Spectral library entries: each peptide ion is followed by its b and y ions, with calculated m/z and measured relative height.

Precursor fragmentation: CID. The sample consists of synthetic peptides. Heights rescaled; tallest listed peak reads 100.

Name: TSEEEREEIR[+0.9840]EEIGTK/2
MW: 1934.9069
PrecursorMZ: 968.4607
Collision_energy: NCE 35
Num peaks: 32
305.182 29 y3
418.266 32 y4
447.172 13 b4
538.285 7 y9 2+
547.309 45 y5
576.215 40 b5
602.806 12 y10 2+
676.351 22 y6
680.857 21 y11 2+
695.310 3 b11 2+
732.316 83 b6
745.378 13 y12 2+
759.831 23 b12 2+
809.900 32 y13 2+
816.373 12 b13 2+
833.436 56 y7
844.884 23 b14 2+
861.358 90 b7
874.421 100 y14 2+
895.408 80 b15 2+
990.401 10 b8
1075.563 42 y9
1103.485 19 b9
1204.606 72 y10
1260.570 9 b10
1360.707 4 y11
1389.613 23 b11
1489.749 3 y12
1518.655 44 b12
1631.740 47 b13
1688.761 10 b14
1789.809 5 b15

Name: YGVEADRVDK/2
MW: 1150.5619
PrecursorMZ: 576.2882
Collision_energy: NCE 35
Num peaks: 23
221.092 37 b2
262.140 21 y2
316.672 3 y5 2+
320.160 23 b3
361.208 10 y3
396.188 1 b7 2+
416.712 21 y7 2+
445.722 2 b8 2+
449.203 17 b4
466.246 63 y8 2+
494.757 69 y9 2+
503.235 15 b9 2+
517.309 72 y4
520.240 8 b5
632.336 32 y5
635.267 35 b6
703.373 88 y6
791.368 18 b7
832.416 100 y7
890.437 27 b8
931.484 13 y8
988.506 16 y9
1005.464 91 b9

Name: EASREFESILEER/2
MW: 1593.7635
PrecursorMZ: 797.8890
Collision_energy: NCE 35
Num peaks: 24
304.162 48 y2
433.204 8 y3
444.220 8 b4
511.761 4 y8 2+
546.288 15 y4
573.263 6 b5
581.791 1 b10 2+
646.312 5 b11 2+
654.333 5 y10 2+
659.372 8 y5
697.849 9 y11 2+
710.833 1 b12 2+
720.331 8 b6
733.368 100 y12 2+
746.404 62 y6
849.374 37 b7
875.447 19 y7
936.406 6 b8
1022.515 34 y8
1049.490 17 b9
1151.558 27 y9
1162.574 25 b10
1291.616 86 b11
1420.659 31 b12

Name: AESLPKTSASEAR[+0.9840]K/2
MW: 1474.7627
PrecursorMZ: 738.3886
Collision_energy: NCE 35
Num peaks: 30
288.119 16 b3
304.198 4 y2
375.235 6 y3
401.203 5 b4
486.753 4 b10 2+
498.256 2 b5
504.278 2 y4
538.291 33 y10 2+
551.275 4 b11 2+
586.793 15 b12 2+
591.310 5 y5
594.833 9 y11 2+
626.351 4 b6
638.349 69 y12 2+
662.347 3 y6
665.336 3 b13 2+
702.870 6 y13 2+
727.398 7 b7
749.379 9 y7
814.430 6 b8
850.427 19 y8
885.468 8 b9
972.500 5 b10
978.521 6 y9
1075.574 100 y10
1101.542 30 b11
1172.579 33 b12
1188.658 2 y11
1275.690 3 y12
1329.664 7 b13